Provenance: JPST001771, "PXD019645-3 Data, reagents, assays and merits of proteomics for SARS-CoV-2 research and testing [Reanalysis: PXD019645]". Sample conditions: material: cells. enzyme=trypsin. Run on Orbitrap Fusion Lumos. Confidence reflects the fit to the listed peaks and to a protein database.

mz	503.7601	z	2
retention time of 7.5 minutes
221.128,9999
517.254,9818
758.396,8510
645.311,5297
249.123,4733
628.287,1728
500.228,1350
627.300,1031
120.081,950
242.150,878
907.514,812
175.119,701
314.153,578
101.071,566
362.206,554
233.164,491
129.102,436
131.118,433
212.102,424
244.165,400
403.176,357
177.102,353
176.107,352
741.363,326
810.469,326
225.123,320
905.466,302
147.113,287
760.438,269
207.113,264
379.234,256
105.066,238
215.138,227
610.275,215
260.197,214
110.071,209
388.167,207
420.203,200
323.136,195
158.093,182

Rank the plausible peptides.
TFIQPNMR (prob. 99%)

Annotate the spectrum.
175.119 [y1 +R]; 420.203 [y3 +NM]; 517.254 [y4 +P]; 645.311 [y5 +Q]; 758.396 [y6 +I]; 905.466 [y7 +F]; 249.123 [b2 +TF]; 362.206 [b3 +I]; 158.093 [y1-NH3]; 403.176 [y3-NH3]; 500.228 [y4-NH3]; 628.287 [y5-NH3]; 741.363 [y6-NH3]; 221.128 [a2]; 212.102 [internal-PN]; 242.150 [internal-IQ]; 101.071 [immonium Q]; 120.081 [immonium F]

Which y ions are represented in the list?
y1, y3, y4, y5, y6 and y7.

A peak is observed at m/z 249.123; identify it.
The ion b2 gives the peak at m/z 249.123; it corresponds to the first 2 residues (TF), charge 1+.

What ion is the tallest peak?
For m/z 221.128, the assignment is a2: the first 2 residues (TF), charge 1+, minus CO.